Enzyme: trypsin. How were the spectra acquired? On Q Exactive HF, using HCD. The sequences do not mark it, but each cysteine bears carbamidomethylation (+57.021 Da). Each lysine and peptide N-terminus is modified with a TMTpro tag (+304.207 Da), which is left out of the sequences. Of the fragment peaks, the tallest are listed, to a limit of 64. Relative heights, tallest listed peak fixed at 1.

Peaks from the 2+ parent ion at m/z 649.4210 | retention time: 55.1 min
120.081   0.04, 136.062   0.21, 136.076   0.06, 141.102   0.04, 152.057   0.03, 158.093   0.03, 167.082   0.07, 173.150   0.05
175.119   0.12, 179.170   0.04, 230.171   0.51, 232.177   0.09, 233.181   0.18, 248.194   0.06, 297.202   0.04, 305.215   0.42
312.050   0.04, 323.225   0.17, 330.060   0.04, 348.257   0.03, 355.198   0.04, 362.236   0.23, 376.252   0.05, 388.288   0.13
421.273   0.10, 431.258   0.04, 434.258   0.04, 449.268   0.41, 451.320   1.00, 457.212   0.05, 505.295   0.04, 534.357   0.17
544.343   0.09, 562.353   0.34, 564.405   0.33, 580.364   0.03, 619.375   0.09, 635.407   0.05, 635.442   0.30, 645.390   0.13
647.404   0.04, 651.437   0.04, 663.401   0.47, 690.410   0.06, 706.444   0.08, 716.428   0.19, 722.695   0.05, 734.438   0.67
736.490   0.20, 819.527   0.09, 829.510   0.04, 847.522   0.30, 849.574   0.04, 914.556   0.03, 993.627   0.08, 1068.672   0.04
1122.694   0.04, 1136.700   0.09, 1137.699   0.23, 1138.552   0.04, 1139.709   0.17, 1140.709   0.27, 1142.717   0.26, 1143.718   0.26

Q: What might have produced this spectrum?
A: GSLTAIK (near certain)

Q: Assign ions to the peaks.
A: y1 (451.32); b5 (734.44); b4 (663.40); whole tag (305.22); b2 (449.27); b3 (562.35); y2 (564.41); b6 (847.52); y3 (635.44); b1 (362.24); y4 (736.49); b5-18 (716.43); a3 (534.36); b4-18 (645.39); a2 (421.27); a6 (819.53); b3-18 (544.34); a5 (706.44); a4 (635.41); y5 (849.57); b2-18 (431.26); b6-18 (829.51)

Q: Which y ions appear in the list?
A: y1, y2, y3, y4 and y5.

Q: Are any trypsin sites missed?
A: It has none.

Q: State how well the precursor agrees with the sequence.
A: That is an error of +0.9 ppm, since the calculated m/z is 649.4204.